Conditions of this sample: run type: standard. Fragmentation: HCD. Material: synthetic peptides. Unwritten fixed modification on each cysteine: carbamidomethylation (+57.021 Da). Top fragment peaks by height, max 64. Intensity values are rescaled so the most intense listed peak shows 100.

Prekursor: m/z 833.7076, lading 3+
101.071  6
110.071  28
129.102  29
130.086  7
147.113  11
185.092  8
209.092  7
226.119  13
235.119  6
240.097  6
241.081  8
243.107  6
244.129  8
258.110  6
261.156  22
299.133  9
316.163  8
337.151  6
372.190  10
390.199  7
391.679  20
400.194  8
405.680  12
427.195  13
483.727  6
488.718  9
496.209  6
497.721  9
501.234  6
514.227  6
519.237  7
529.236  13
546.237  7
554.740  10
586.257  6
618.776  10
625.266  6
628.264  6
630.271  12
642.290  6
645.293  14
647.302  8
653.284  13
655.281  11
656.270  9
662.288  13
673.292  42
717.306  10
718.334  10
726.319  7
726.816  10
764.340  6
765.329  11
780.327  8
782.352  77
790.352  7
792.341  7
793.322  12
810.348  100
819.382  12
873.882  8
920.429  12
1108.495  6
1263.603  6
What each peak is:
m/z 147.113: y1 +K
m/z 261.156: y2 +N
m/z 390.199: y3 +E
m/z 519.237: y4 +E
m/z 647.302: y5 +Q
m/z 718.334: y6 +A
m/z 819.382: y7 +T
m/z 920.429: y8 +T
m/z 1263.603: y11 +SQQ
m/z 400.194: b3 +RNE
m/z 529.236: b4 +E
m/z 586.257: b5 +G
m/z 673.292: b6 +S
m/z 337.151: b6²⁺
m/z 810.348: b7 +H
m/z 405.680: b7²⁺
m/z 497.721: b9²⁺ +PS
m/z 1108.495: b10 +N
m/z 554.740: b10²⁺
m/z 618.776: b11²⁺ +Q
m/z 662.288: b12²⁺ +S
m/z 726.319: b13²⁺ +Q
m/z 790.352: b14²⁺ +Q
m/z 129.102: y1-H2O
m/z 130.086: y1-NH3
m/z 244.129: y2-NH3
m/z 372.190: y3-H2O
m/z 501.234: y4-H2O
m/z 630.271: y5-NH3
m/z 655.281: b6-H2O
m/z 656.270: b6-NH3
m/z 792.341: b7-H2O
m/z 793.322: b7-NH3
m/z 488.718: b9-H2O²⁺
m/z 546.237: b10-NH3²⁺
m/z 653.284: b12-H2O²⁺
m/z 717.306: b13-H2O²⁺
m/z 645.293: a6
m/z 782.352: a7
m/z 185.092: internal PS
m/z 235.119: internal HP
m/z 240.097: internal QE-H2O
m/z 243.107: internal NQ
m/z 258.110: internal QE
m/z 299.133: internal PSN
m/z 427.195: internal PSNQ
m/z 514.227: internal PSNQS
m/z 101.071: immonium Q
m/z 110.071: immonium H
m/z 726.816: b13²⁺ M+1
Top candidate: RNEEGSHPSNQSQQTTAQEENK (99%)
Modified residues: none
Elemental formula: C97H155N35O43
Monoisotopic mass: 2498.1018 Da
Error: -0.3 ppm
Matched intensity: 85%
Bonds covered: 18 of 21
Precursor neutral mass: 2498.101 Da